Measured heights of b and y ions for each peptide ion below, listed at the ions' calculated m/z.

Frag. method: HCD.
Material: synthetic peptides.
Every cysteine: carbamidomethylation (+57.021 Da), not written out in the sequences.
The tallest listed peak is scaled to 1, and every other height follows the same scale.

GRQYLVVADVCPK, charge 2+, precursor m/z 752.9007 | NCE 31
147.113 (int. 0.10) <y1>
214.130 (int. 0.05) <b2>
244.166 (int. 1.00) <y2>
342.188 (int. 0.02) <b3>
404.196 (int. 0.29) <y3>
408.740 (int. 0.05) <b7^2>
444.259 (int. 0.02) <b8^2>
501.772 (int. 0.09) <b9^2>
503.265 (int. 0.41) <y4>
505.252 (int. 0.02) <b4>
717.404 (int. 0.15) <b6>
788.397 (int. 0.07) <y7>
816.473 (int. 0.10) <b7>
1000.550 (int. 0.03) <y9>
1002.537 (int. 0.84) <b9>
1101.605 (int. 0.24) <b10>
1163.613 (int. 0.03) <y10>
1261.636 (int. 0.53) <b11>
1291.672 (int. 0.03) <y11>

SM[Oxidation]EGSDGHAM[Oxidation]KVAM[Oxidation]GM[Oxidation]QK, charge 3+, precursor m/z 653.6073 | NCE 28
147.113 (int. 0.02) <y1>
235.075 (int. 0.38) <b2>
275.171 (int. 0.01) <y2>
364.117 (int. 0.13) <b3>
421.139 (int. 0.02) <b4>
462.736 (int. 0.01) <y8^2>
571.772 (int. 0.04) <y10^2>
582.226 (int. 0.01) <b11^2>
626.264 (int. 0.22) <y5>
631.761 (int. 0.05) <b12^2>
640.301 (int. 0.01) <y11^2>
668.812 (int. 0.16) <y12^2>
697.301 (int. 0.07) <y6>
726.326 (int. 0.06) <y13^2>
769.842 (int. 0.11) <y14^2>
796.369 (int. 0.05) <y7>
798.352 (int. 0.49) <y15^2>
862.874 (int. 1.00) <y16^2>

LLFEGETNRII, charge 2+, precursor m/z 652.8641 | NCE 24
227.175 (int. 0.68) <b2>
245.186 (int. 0.45) <y2>
530.775 (int. 0.30) <b9^2>
539.780 (int. 1.00) <y9^2>
587.317 (int. 0.80) <b10^2>
802.442 (int. 0.86) <y7>
931.484 (int. 0.74) <y8>
1060.542 (int. 0.32) <b9>
1078.553 (int. 0.87) <y9>

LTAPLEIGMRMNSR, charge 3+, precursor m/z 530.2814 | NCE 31
175.119 (int. 0.03) <y1>
215.139 (int. 0.13) <b2>
262.151 (int. 0.01) <y2>
383.229 (int. 0.01) <b4>
397.692 (int. 0.01) <y6^2>
426.202 (int. 0.02) <y7^2>
482.744 (int. 0.09) <y8^2>
507.234 (int. 0.01) <y4>
547.266 (int. 0.14) <y9^2>
603.808 (int. 0.17) <y10^2>
652.334 (int. 1.00) <y11^2>
663.336 (int. 0.01) <y5>
664.347 (int. 0.01) <b12^2>
687.853 (int. 0.86) <y12^2>
738.377 (int. 0.47) <y13^2>

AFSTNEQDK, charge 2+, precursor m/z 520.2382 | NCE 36
147.113 (int. 0.10) <y1>
219.113 (int. 0.37) <b2>
262.140 (int. 0.17) <y2>
306.145 (int. 0.04) <b3>
390.198 (int. 0.21) <y3>
484.720 (int. 0.01) <y8^2>
519.241 (int. 0.17) <y4>
633.284 (int. 0.31) <y5>
734.332 (int. 0.28) <y6>
821.364 (int. 1.00) <y7>
968.432 (int. 0.03) <y8>

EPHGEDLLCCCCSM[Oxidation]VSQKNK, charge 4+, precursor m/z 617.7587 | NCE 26
147.113 (int. 0.02) <y1>
261.156 (int. 0.02) <y2>
364.162 (int. 0.01) <b3>
389.251 (int. 0.02) <y3>
389.672 (int. 0.05) <b7^2>
446.214 (int. 0.05) <b8^2>
473.195 (int. 0.04) <y11^3>
526.538 (int. 0.24) <y12^3>
549.258 (int. 0.06) <y9^2>
564.233 (int. 0.08) <y13^3>
604.341 (int. 0.05) <y5>
629.273 (int. 0.20) <y10^2>
665.253 (int. 0.05) <b6>
703.410 (int. 0.03) <y6>
709.288 (int. 0.56) <y11^2>
778.337 (int. 0.48) <b7>
780.328 (int. 0.05) <y19^3>
789.304 (int. 1.00) <y12^2>
845.846 (int. 0.10) <y13^2>
891.421 (int. 0.17) <b8>
937.477 (int. 0.02) <y8>
1051.451 (int. 0.01) <b9>

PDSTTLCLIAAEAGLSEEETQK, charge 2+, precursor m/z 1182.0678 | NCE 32
147.113 (int. 0.25) <y1>
213.087 (int. 0.54) <b2>
275.171 (int. 0.10) <y2>
300.119 (int. 0.26) <b3>
376.219 (int. 0.21) <y3>
401.167 (int. 0.17) <b4>
505.262 (int. 0.14) <y4>
615.298 (int. 0.17) <b6>
634.304 (int. 0.20) <y5>
775.329 (int. 0.21) <b7>
850.379 (int. 0.39) <y7>
888.413 (int. 0.24) <b8>
1001.497 (int. 0.19) <b9>
1020.484 (int. 0.41) <y9>
1091.521 (int. 0.44) <y10>
1220.564 (int. 0.46) <y11>
1291.601 (int. 0.32) <y12>
1362.638 (int. 1.00) <y13>
1475.722 (int. 0.43) <y14>
1588.807 (int. 0.18) <y15>
1748.837 (int. 0.27) <y16>

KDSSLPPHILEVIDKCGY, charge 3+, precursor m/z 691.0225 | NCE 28
182.081 (int. 0.34) <y1>
239.103 (int. 0.05) <y2>
244.129 (int. 0.15) <b2>
314.669 (int. 0.07) <b6^2>
331.161 (int. 0.03) <b3>
363.195 (int. 0.02) <b7^2>
399.133 (int. 0.15) <y3>
431.725 (int. 1.00) <b8^2>
488.267 (int. 0.55) <b9^2>
527.228 (int. 0.11) <y4>
531.277 (int. 0.22) <b5>
544.809 (int. 0.23) <b10^2>
609.330 (int. 0.35) <b11^2>
628.330 (int. 0.07) <b6>
642.255 (int. 0.19) <y5>
658.864 (int. 0.25) <b12^2>
673.842 (int. 0.04) <y11^2>
715.406 (int. 0.08) <b13^2>
722.369 (int. 0.04) <y12^2>
725.383 (int. 0.09) <b7>
755.339 (int. 0.24) <y6>
770.895 (int. 0.37) <y13^2>
772.920 (int. 0.10) <b14^2>
827.437 (int. 0.03) <y14^2>
836.967 (int. 0.05) <b15^2>
854.408 (int. 0.19) <y7>
862.442 (int. 0.18) <b8>
914.469 (int. 0.14) <y16^2>
916.982 (int. 0.03) <b16^2>
945.493 (int. 0.06) <b17^2>
971.983 (int. 0.14) <y17^2>
975.526 (int. 0.03) <b9>
983.450 (int. 0.19) <y8>
1096.534 (int. 0.29) <y9>
1209.618 (int. 0.07) <y10>